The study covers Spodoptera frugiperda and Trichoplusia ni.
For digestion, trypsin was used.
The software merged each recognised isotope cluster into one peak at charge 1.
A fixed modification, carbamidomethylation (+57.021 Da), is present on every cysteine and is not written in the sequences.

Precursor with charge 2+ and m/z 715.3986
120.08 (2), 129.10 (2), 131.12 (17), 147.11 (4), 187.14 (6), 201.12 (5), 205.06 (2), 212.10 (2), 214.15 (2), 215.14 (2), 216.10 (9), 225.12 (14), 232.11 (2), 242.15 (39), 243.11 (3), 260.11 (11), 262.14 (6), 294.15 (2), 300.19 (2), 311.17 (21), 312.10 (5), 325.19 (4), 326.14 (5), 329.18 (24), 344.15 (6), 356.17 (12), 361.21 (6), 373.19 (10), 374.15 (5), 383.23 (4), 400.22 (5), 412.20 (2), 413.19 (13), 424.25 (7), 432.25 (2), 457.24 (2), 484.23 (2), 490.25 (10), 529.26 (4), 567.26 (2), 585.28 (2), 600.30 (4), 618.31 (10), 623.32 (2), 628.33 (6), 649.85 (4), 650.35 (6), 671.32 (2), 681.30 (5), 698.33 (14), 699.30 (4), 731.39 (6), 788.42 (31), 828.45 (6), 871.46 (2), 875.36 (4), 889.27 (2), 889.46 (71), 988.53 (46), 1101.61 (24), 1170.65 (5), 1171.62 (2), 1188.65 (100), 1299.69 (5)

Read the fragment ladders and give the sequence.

Neutral mass 1428.783 Da (precursor m/z 715.3986, 2+).

Reading from the C-terminal end, the y series starts at water plus a proton (19.018):
y1 147.11: +128.09 = K
y2 262.14: +115.03 = D
y3 361.21: +99.07 = V
y4 490.25: +129.04 = E
y5 618.31: +128.06 = Q
y6 731.39: +113.08 = L/I
y7 788.42: +57.03 = G
y8 889.46: +101.04 = T
y9 988.53: +99.07 = V
y10 1101.61: +113.08 = L/I
y11 1188.65: +87.04 = S
What remains between the final y ion and the whole peptide (MH+)? 241.14 = possibly L/I + Q

b-ion series, N-terminus onward, starting at 1.007 (a proton):
b2 242.15: +241.14 = possibly L/I + Q
b3 329.18: +87.03 = S

The steps fix [gap 241.14]SLVTGLQEVDK, where a mass stands for residues that they leave open. L is written for L/I.

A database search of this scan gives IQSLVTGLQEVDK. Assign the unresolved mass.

IQ weighs 241.143, for the gap of 241.14.
The whole peptide comes to 1428.782 Da, against 1428.783 measured.

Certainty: almost certain
Fragment matches: [(1188.65, "y11"), (889.46, "y8"), (988.53, "y9"), (242.15, "b2"), (788.42, "y7"), (1101.61, "y10"), (329.18, "b3"), (311.17, "b3-H2O"), (225.12, "b2-NH3"), (618.31, "y5"), (490.25, "y4"), (216.10, "int QS"), (424.25, "b4-H2O"), (731.39, "y6"), (650.35, "y12-NH3^2"), (262.14, "y2"), (361.21, "y3"), (1299.69, "y12-NH3"), (1170.65, "y11-H2O"), (201.12, "int SL"), (400.22, "int TGLQ"), (147.11, "y1"), (649.85, "y12-H2O^2"), (600.30, "y5-H2O"), (129.10, "y1-H2O"), (871.46, "y8-H2O"), (214.15, "a2"), (300.19, "int SLV"), (1171.62, "y11-NH3")]